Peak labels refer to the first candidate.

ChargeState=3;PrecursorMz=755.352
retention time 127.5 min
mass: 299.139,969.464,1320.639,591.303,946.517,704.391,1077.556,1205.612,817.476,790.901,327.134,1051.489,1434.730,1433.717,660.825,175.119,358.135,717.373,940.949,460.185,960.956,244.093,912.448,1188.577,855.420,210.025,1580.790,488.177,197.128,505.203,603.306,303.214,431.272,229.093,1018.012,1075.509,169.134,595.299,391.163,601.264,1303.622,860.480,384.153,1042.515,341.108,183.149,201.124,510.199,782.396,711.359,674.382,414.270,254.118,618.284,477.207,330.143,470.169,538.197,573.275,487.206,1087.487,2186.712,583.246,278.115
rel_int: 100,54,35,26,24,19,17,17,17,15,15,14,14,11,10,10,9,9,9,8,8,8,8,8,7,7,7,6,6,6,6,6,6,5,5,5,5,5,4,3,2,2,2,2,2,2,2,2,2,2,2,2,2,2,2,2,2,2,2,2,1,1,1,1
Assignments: y1 +R = 175.12, y2 +K = 303.21, y3 +Q = 431.27, y4 +C(cam) = 591.30, y5 +L = 704.39, y6 +L = 817.48, y7 +E = 946.52, y8 +M = 1077.56, y9 +Q = 1205.61, y9++ = 603.31, y10 +D = 1320.64, y10++ = 660.83, y11 +I = 1433.72, y11++ = 717.37, y12 +F = 1580.79, y12++ = 790.90, y13++ +E = 855.42, y14++ +N = 912.45, y15++ +G = 940.95, y16++ +G = 969.46, b2 +YY = 327.13, b3 +G = 384.15, y9-NH3 = 1188.58, y10-NH3 = 1303.62, y12-NH3++ = 782.40, y16-NH3++ = 960.96, b5-NH3 = 538.20, a2 = 299.14, internal-GGN = 229.09, internal-NE = 244.09, internal-YGG = 278.12, internal-GGNE = 358.14, internal-NEF = 391.16, y11 isotope = 1434.73
Suggested sequence: YYGGNEFIDQMELLC(cam)QKR
Confidence: confident
PTMs: carbamidomethylation on C15 | Elemental formula: C99H150N26O31S2 | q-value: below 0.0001 | Protein match: Serine hydroxymethyltransferase (mel-32, P50432) | Order not fixed by the main ion series: none

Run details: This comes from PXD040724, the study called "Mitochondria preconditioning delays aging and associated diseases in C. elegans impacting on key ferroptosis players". Source species: Caenorhabditis elegans. Sample conditions: material: whole worms; extract: tryptic digest of worm lysate. The enzyme used for digestion was trypsin. Measured on Q Exactive.